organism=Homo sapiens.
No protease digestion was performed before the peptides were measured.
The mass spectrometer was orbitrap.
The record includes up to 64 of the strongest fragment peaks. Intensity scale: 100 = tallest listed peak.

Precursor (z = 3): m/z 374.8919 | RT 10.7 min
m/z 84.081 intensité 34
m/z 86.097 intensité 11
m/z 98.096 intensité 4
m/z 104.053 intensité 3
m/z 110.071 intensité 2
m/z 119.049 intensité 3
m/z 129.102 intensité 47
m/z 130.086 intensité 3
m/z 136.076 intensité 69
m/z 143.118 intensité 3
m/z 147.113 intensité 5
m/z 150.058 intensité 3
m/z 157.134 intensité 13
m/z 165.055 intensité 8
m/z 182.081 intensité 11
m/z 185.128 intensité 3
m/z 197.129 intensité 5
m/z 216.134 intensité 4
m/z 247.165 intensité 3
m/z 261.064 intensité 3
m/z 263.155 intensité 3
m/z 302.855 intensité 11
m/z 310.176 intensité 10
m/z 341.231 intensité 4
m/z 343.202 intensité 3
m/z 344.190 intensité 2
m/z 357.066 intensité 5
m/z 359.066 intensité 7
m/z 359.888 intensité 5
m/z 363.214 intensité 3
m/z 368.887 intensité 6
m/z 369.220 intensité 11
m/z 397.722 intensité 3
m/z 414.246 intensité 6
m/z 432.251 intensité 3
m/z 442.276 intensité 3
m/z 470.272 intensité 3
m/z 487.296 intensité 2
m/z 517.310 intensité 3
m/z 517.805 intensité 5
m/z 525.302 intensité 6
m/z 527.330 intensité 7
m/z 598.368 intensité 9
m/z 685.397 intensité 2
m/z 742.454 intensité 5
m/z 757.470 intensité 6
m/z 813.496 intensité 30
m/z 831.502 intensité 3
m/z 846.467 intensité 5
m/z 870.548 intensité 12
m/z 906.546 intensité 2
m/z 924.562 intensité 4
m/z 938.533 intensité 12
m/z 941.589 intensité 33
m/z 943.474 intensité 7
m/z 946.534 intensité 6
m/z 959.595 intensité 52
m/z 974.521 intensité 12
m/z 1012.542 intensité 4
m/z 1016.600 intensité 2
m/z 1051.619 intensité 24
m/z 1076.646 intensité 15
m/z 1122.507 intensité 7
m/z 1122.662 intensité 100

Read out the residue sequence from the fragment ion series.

With m/z 374.8919 and charge 3+, the precursor has a neutral mass of 1121.654 Da.

For the y series, read from the C-terminus and start from water plus a proton (19.018):
y1 182.081: +163.063 = Y
y2 310.176: +128.095 = K
y4 525.302: +215.126 = a gap (could be K + S, in either order)
y? 938.533: +413.231 = a stretch of undetermined residues
y? 1051.619: +113.086 = L/I
Subtract the last y ion from the whole peptide (MH+): 71.04 = A

From a start of one proton (1.007), the b ions read from the N-terminal end:
b2 185.128: +184.121 = a gap (could be A + L/I, in either order)
b3 341.231: +156.103 = R
b4 470.272: +129.041 = E
b5 598.368: +128.096 = K
b6 685.397: +87.029 = S
b7 813.496: +128.099 = K
b8 941.589: +128.093 = K
The gap from the last b ion to the whole peptide (MH+, less water) is 163.06, which corresponds to Y

ALREKSKKY is the matched peptide, and its calculated mass is 1121.656 Da. Telling L from I takes more than these masses.

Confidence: almost certain
Peak annotations:
182.081  y1
310.176  y2
525.302  y4
263.155  y4^2
938.533  y7
1051.619  y8
185.128  b2
341.231  b3
470.272  b4
598.368  b5
685.397  b6
343.202  b6^2
813.496  b7
941.589  b8
517.310  y8-H2O^2
517.805  y8-NH3^2
924.562  b8-NH3
157.134  a2
442.276  a4
368.887  parent-H2O^3
369.220  parent-NH3^3
1122.662  parent
414.246  int REK
527.330  int LREK
84.081  imm(K-NH3)
86.097  imm(L/I)
136.076  imm(Y)